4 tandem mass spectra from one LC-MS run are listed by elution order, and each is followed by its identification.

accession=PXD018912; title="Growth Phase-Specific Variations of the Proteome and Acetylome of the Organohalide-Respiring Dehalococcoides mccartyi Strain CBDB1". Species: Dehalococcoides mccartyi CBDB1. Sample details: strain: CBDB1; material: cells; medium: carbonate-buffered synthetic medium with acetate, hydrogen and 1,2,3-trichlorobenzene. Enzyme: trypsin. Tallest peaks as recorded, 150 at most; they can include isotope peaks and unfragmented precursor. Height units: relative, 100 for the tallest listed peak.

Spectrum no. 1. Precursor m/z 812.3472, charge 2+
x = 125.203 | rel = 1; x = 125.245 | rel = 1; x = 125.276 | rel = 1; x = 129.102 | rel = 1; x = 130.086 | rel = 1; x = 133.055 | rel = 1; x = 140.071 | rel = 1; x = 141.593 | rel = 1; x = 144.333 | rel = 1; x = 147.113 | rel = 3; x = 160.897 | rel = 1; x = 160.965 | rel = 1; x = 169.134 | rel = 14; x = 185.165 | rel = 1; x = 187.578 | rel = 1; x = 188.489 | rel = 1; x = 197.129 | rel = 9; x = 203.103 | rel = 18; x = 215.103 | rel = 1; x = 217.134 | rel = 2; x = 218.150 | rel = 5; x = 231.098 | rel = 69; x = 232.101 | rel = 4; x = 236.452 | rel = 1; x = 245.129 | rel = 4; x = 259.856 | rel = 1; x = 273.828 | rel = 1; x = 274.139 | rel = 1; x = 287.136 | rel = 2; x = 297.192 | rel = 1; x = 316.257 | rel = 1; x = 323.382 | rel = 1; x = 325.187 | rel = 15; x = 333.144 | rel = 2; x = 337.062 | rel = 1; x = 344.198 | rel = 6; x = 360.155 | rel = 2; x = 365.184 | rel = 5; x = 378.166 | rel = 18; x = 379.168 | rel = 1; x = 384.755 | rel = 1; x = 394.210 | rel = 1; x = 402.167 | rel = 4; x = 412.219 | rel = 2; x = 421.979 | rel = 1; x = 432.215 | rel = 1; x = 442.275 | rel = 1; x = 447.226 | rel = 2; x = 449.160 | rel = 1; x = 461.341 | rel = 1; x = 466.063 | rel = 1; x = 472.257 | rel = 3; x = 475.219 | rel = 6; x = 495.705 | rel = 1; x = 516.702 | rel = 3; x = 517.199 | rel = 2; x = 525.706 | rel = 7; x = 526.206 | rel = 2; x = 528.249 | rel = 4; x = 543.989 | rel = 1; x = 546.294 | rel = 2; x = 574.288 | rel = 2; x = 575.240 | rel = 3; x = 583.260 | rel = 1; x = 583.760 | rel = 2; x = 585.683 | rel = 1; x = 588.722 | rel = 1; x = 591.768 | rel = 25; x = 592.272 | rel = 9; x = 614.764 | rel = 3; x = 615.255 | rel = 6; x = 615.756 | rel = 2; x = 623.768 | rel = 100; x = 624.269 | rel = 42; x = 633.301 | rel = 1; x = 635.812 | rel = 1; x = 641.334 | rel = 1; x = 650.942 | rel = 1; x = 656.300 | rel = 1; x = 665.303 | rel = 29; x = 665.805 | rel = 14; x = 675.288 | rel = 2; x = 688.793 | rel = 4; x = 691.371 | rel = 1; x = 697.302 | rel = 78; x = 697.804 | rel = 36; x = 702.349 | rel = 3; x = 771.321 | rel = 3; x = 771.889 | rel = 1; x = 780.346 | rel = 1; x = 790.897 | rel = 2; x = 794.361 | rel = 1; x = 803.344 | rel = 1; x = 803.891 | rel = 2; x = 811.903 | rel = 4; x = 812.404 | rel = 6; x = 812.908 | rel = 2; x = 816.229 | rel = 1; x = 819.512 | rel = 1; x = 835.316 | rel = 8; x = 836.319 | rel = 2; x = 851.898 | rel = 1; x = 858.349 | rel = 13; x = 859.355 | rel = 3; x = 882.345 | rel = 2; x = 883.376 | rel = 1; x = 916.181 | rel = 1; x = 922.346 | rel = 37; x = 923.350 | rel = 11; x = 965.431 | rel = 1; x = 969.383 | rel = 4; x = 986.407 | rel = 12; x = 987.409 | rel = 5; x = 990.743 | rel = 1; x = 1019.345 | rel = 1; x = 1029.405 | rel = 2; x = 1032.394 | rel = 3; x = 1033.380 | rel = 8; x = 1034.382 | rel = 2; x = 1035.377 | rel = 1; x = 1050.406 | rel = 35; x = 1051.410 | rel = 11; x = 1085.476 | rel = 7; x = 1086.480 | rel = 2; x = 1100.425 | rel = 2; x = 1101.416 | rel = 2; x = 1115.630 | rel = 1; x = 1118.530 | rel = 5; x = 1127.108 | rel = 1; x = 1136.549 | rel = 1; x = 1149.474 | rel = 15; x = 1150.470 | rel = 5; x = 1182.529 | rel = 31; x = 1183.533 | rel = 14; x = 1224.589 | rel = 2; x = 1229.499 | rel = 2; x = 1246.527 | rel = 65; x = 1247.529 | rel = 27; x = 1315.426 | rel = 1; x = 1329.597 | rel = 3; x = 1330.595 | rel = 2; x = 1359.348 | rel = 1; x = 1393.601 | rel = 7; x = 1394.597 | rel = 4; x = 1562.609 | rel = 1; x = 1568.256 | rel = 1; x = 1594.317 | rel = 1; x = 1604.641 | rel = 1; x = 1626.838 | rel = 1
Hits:
  TEFPVQSC[Carbamidomethyl]M[Oxidation]YM[Oxidation]AK [99%]
Monoisotopic mass: 1622.6779 Da | Precursor error: +1.2 ppm | From protein: Iron-regulated ABC transporter, subunit SufB-related (sufB, A0A916KMD6) | Species: Dehalococcoides mccartyi
Assigned peaks: y1-H2O (129.10), y1-NH3 (130.09), y1 (147.11), internal PV-CO (169.13), internal PV (197.13), a2 (203.10), internal FP-CO (217.13), y2 (218.15), b2 (231.10), b2 13C (232.10), internal FP (245.13), internal PVQ (325.19), internal FPV (344.20), b3-H2O (360.16), y3 (365.18), b3 (378.17), b3 13C (379.17), internal PVQS (412.22), a4 (447.23), internal FPVQ (472.26), b4 (475.22), y8-H2O 2+ (516.70), y8-H2O 2+ 13C (517.20), y8 2+ (525.71), y8 2+ 13C (526.21), y4 (528.25), a5 (546.29), b5 (574.29), y9 2+ (575.24), y10-CH4SO 2+ (591.77), y10-CH4SO 2+ 13C (592.27), y10-H2O 2+ (614.76), y10-NH3 2+ (615.26), y10-NH3 2+ 13C (615.76), y10 2+ (623.77), y10 2+ 13C (624.27), y11-CH4SO 2+ (665.30), y11-CH4SO 2+ 13C (665.81), y5 (675.29), y11-NH3 2+ (688.79), y11 2+ (697.30), y11 2+ 13C (697.80), b6 (702.35), y6-CH4SO (771.32), precursor-CH4SO 2+ (780.35), precursor-H2O 2+ (803.34), y6 (835.32), y6 13C (836.32), y7-CH4SO (858.35), y7-CH4SO 13C (859.36), y7 (922.35), y7 13C (923.35), y8-CH4SO (986.41), y8-CH4SO 13C (987.41), y8-H2O (1032.39), y8-NH3 (1033.38), y8-NH3 13C (1034.38), y8-NH3 13C2 (1035.38), y8 (1050.41), y8 13C (1051.41), y9-CH4SO (1085.48), y9-CH4SO 13C (1086.48), y9 (1149.47), y9 13C (1150.47), y10-CH4SO (1182.53), y10-CH4SO 13C (1183.53), y10-NH3 (1229.50), y10 (1246.53), y10 13C (1247.53), y11-CH4SO (1329.60), y11-CH4SO 13C (1330.60), y11 (1393.60), y11 13C (1394.60)

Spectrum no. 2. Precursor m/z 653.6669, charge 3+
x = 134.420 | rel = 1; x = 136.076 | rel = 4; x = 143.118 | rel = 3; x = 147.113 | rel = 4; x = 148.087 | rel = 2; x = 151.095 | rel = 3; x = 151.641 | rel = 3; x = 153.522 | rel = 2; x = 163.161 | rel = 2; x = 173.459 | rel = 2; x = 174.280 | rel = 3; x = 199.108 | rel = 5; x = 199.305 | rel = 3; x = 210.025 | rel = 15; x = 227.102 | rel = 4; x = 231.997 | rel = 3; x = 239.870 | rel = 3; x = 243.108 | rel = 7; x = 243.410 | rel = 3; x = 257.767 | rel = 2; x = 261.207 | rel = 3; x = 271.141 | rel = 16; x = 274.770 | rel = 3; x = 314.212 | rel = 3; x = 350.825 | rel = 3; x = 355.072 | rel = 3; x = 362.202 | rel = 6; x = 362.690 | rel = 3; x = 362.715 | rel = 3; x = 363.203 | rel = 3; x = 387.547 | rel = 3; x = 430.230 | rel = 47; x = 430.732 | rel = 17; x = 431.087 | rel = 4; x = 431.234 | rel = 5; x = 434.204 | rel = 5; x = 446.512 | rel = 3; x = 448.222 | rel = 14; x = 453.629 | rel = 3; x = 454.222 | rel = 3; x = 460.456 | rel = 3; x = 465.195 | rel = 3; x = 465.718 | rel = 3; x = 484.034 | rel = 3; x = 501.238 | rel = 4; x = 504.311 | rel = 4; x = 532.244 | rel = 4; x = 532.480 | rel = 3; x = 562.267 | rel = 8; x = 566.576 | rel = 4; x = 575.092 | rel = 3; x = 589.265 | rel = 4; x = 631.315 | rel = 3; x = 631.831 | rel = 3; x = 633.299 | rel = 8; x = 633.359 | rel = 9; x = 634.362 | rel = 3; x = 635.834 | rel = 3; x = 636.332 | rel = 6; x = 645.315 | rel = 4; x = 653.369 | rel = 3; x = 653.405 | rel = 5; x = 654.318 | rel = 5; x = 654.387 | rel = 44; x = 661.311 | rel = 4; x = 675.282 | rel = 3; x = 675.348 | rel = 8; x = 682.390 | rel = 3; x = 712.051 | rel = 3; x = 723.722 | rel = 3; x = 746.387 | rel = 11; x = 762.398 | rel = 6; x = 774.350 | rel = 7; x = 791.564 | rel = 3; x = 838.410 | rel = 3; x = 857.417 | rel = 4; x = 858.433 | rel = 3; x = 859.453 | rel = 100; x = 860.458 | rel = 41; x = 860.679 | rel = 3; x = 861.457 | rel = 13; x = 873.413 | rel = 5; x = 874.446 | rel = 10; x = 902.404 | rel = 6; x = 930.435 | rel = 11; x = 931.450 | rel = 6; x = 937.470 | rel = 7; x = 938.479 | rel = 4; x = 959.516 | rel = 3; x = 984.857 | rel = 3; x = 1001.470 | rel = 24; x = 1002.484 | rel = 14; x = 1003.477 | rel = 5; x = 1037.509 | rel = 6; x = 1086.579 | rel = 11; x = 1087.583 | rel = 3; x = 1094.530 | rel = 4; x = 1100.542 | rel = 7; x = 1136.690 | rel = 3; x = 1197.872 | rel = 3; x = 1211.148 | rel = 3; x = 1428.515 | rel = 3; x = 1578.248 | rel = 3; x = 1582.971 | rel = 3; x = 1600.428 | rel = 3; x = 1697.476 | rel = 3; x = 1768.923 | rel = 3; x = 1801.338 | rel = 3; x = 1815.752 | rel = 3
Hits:
  GGQVADM[Oxidation]VVGAVPESALSQK [99%]
Monoisotopic mass: 1957.9779 Da | Precursor error: +0.5 ppm | From protein: Thioredoxin (trx, A0A916KM61) | Species: Dehalococcoides mccartyi
Assigned peaks: y1 (147.11), internal PE-CO (199.11), internal PE (227.10), b3 (243.11), y3 (362.20), y8 2+ (430.23), y8 2+ 13C (430.73), y8 2+ 13C2 (431.23), y6 (633.36), y6 13C (634.36), b7 (675.28), y7 (762.40), b8 (774.35), y8 (859.45), y8 13C (860.46), y8 13C2 (861.46), b9 (873.41), b10 (930.44), b11-CH4SO (937.47), b11-CH4SO 13C (938.48), b11 (1001.47), y11 (1086.58), y11 13C (1087.58), b12 (1100.54)

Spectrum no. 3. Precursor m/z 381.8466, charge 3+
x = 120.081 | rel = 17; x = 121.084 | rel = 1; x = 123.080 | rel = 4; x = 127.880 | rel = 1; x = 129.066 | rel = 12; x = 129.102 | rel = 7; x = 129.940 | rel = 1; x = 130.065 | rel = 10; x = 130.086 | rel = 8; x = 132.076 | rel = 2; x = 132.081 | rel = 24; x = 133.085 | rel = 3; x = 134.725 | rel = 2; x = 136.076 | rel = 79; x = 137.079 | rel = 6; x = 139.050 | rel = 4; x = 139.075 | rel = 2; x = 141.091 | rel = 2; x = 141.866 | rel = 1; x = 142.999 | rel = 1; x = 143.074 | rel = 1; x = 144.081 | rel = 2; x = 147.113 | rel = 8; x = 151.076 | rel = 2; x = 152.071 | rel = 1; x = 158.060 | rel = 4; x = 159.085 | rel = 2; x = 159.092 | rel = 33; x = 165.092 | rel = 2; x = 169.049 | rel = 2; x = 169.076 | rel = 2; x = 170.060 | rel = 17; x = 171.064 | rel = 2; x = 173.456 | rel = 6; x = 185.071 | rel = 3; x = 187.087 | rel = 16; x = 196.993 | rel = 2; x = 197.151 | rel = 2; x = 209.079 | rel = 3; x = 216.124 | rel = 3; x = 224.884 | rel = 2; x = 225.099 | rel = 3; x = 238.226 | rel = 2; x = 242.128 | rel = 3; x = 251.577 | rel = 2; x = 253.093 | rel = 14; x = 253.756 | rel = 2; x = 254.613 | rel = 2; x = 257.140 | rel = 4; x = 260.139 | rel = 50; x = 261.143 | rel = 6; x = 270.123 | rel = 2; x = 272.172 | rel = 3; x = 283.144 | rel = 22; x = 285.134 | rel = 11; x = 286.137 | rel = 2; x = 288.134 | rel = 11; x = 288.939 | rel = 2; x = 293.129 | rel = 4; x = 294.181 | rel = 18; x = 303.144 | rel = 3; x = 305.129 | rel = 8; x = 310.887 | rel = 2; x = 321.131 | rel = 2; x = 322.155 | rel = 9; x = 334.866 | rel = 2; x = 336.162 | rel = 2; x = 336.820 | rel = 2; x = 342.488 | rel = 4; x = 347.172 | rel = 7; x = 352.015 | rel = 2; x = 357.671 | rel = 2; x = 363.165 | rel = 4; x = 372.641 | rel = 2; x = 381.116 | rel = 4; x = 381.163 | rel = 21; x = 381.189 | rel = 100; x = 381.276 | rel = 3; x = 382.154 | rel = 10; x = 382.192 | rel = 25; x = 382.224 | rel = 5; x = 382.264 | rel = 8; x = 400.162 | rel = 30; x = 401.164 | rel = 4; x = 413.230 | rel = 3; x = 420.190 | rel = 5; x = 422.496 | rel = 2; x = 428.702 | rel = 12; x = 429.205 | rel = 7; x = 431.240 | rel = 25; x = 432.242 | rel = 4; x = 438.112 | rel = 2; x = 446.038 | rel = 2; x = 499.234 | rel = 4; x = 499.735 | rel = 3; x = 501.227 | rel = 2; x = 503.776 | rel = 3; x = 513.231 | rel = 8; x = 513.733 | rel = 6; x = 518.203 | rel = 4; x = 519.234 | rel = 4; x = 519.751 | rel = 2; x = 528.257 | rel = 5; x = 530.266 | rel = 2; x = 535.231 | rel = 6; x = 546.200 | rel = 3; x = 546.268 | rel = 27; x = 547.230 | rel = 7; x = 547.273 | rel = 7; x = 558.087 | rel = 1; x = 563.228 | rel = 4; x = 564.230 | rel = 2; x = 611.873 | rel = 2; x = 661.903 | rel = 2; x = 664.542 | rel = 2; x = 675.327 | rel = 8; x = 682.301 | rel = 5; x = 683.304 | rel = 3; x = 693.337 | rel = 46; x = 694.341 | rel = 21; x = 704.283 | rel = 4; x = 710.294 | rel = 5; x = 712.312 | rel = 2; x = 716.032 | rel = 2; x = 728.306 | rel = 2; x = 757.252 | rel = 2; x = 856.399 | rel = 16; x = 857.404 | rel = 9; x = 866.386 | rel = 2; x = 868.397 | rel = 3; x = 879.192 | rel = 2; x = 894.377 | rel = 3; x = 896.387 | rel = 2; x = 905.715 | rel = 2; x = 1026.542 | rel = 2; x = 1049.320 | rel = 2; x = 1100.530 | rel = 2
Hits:
  TWYFDHFK [99%]
Monoisotopic mass: 1142.5185 Da | Precursor error: -0.5 ppm
Assigned peaks: imm. F (120.08), imm. F 13C (121.08), y1-H2O (129.10), y1-NH3 (130.09), imm. Y (136.08), imm. Y 13C (137.08), y1 (147.11), imm. W (159.09), y3 2+ (216.12), internal DH-CO (225.10), internal DH (253.09), internal HF-CO (257.14), a2 (260.14), a2 13C (261.14), b2-H2O (270.12), internal HF (285.13), y6 3+ (286.14), b2 (288.13), y2 (294.18), y5 2+ (347.17), internal FDH (400.16), internal FDH 13C (401.16), y3-H2O (413.23), y6-NH3 2+ (420.19), y6 2+ (428.70), y6 2+ 13C (429.21), y3 (431.24), y3 13C (432.24), y7-NH3 2+ (513.23), y7-NH3 2+ 13C (513.73), y4-H2O (528.26), y4 (546.27), internal FDHF (547.23), y4 13C (547.27), internal YFDH (563.23), internal YFDH 13C (564.23), y5-H2O (675.33), y5 (693.34), y5 13C (694.34), y6 (856.40), y6 13C (857.40)

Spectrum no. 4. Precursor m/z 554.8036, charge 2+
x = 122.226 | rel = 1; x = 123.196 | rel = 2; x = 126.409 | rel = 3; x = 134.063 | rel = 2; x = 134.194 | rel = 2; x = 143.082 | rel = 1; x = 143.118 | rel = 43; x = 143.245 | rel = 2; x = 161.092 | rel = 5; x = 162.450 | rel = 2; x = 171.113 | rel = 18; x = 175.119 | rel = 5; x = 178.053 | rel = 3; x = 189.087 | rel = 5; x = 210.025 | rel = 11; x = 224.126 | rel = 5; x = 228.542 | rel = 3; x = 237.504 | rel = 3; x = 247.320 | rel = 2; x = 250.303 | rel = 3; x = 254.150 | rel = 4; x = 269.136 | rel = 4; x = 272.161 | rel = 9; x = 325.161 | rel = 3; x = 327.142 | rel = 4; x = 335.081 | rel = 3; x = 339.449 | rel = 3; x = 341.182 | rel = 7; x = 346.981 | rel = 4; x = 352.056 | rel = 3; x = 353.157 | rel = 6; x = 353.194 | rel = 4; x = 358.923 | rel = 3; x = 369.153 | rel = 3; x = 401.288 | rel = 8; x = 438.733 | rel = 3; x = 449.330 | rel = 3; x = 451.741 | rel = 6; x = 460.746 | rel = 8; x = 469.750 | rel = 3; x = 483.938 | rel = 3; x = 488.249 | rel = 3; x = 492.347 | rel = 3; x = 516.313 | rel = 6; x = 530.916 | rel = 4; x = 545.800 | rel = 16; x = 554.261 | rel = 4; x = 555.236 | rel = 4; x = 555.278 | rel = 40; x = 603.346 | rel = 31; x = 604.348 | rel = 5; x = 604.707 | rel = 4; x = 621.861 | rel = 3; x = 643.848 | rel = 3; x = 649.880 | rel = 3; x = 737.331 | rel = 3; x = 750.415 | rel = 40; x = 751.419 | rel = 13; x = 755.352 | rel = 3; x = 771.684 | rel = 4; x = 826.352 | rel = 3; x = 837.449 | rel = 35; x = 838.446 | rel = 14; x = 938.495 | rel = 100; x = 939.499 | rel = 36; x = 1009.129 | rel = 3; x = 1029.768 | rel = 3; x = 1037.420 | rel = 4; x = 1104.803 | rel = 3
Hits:
  AVTSFSDLLR [99%]
Monoisotopic mass: 1107.5924 Da | Precursor error: +0.2 ppm | From protein: Serine protease, DegP (cbdbA1217, A0A916NVM3) | Species: Dehalococcoides mccartyi
Assigned peaks: a2 (143.12), internal TS-CO (161.09), b2 (171.11), y1 (175.12), internal TS (189.09), b3-H2O (254.15), b3 (272.16), b4-H2O (341.18), y3 (401.29), y8-H2O 2+ (460.75), y8 2+ (469.75), b5-H2O (488.25), y4 (516.31), precursor-H2O 2+ (545.80), y5 (603.35), y5 13C (604.35), y6 (750.42), y6 13C (751.42), y7 (837.45), y7 13C (838.45), y8 (938.50), y8 13C (939.50)